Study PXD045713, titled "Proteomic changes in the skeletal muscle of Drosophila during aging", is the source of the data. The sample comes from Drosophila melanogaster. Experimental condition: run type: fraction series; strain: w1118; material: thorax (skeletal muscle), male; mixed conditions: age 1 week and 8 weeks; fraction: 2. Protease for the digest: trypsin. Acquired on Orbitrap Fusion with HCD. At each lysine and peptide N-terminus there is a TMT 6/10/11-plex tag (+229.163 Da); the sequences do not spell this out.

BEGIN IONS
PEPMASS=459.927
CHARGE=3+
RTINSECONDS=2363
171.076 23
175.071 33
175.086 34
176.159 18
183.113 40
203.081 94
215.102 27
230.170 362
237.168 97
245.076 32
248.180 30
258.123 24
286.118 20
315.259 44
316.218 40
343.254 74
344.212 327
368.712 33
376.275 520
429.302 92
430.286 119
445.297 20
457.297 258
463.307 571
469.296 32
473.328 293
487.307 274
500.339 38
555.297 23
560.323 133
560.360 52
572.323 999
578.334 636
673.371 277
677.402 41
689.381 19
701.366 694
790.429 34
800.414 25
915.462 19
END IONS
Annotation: y1 +K = 376.28, y2 +S = 463.31, y3 +D = 578.33, y4 +V = 677.40, b1 +N = 344.21, b2 +L = 457.30, b3 +D = 572.32, b4 +E = 701.37, b6 +VD = 915.46, y2-H2O = 445.30, y3-H2O = 560.32, b3-NH3 = 555.30, a1 = 316.22, a2 = 429.30, a4 = 673.37, parent 2+ = 689.38, internal VD = 215.10, internal DE = 245.08, whole tag = 230.17
Best hit: NLDEVDSK
Estimated probability: 0.99
PTMs: only the fixed ones | Formula: C53[13C]8H102N12[15N]2O21 | Intensity explained: 78% | Cleavages seen: 7 of 7 | Order not shown by the fragments: none